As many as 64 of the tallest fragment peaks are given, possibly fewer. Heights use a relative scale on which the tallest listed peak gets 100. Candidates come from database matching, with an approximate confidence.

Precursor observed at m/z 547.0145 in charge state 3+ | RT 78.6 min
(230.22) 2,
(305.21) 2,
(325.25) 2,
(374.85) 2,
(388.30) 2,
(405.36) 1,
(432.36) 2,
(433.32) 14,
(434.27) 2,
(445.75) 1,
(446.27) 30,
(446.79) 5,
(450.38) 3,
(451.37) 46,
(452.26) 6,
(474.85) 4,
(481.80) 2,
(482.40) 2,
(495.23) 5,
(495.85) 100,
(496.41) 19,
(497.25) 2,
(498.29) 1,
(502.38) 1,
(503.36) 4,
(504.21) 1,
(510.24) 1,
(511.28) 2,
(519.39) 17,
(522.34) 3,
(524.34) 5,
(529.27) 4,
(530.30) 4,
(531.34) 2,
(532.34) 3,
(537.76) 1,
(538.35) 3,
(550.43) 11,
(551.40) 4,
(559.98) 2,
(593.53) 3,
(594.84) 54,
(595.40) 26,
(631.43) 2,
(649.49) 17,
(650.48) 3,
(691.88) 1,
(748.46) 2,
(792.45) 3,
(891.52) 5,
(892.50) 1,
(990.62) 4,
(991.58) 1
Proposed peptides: {"[TMTpro]-TSIADVVVVK[TMTpro]": 0.99}
Modifications: a TMTpro tag on the N-terminus and a TMTpro tag on K10; Molecular formula: C62[13C]14H133N13[15N]4O21; Error: +0.2 ppm; Share of listed intensity explained: 70%; Precursor neutral mass: 1638.022 Da; Order not shown by the fragments: T1-A4
Ions assigned:
(230.22) 2 (?),
(305.21) 2 (?),
(325.25) 2 (?),
(374.85) 2 (y4^2+),
(388.30) 2 (?),
(405.36) 1 (?),
(432.36) 2 (?),
(433.32) 14 (y1-18),
(434.27) 2 (y1-18 M+1),
(445.75) 1 (?),
(446.27) 30 (b6^2+),
(446.79) 5 (?),
(450.38) 3 (?),
(451.37) 46 (y1),
(452.26) 6 (y1 M+1),
(474.85) 4 (?),
(481.80) 2 (y6^2+),
(482.40) 2 (?),
(495.23) 5 (?),
(495.85) 100 (b7^2+),
(496.41) 19 (?),
(497.25) 2 (?),
(498.29) 1 (?),
(502.38) 1 (?),
(503.36) 4 (?),
(504.21) 1 (?),
(510.24) 1 (?),
(511.28) 2 (?),
(519.39) 17 (?),
(522.34) 3 (?),
(524.34) 5 (?),
(529.27) 4 (?),
(530.30) 4 (?),
(531.34) 2 (?),
(532.34) 3 (y2-18),
(537.76) 1 (?),
(538.35) 3 (?),
(550.43) 11 (y2),
(551.40) 4 (y2 M+1),
(559.98) 2 (?),
(593.53) 3 (?),
(594.84) 54 (b9^2+),
(595.40) 26 (?),
(631.43) 2 (y3-18),
(649.49) 17 (y3),
(650.48) 3 (y3 M+1),
(691.88) 1 (?),
(748.46) 2 (y4),
(792.45) 3 (b5),
(891.52) 5 (b6),
(892.50) 1 (b6 M+1),
(990.62) 4 (b7),
(991.58) 1 (b7 M+1)

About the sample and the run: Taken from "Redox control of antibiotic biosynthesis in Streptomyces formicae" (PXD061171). The analysed material came from Streptomyces formicae. Sample conditions: material: whole-cell biomass; medium: SFM agar; time: 5 days growth. The proteins underwent trypsin digestion. Spectra were acquired by CID fragmentation; the instrument was Orbitrap Eclipse. Expect fragment mass errors of up to 0.5 m/z.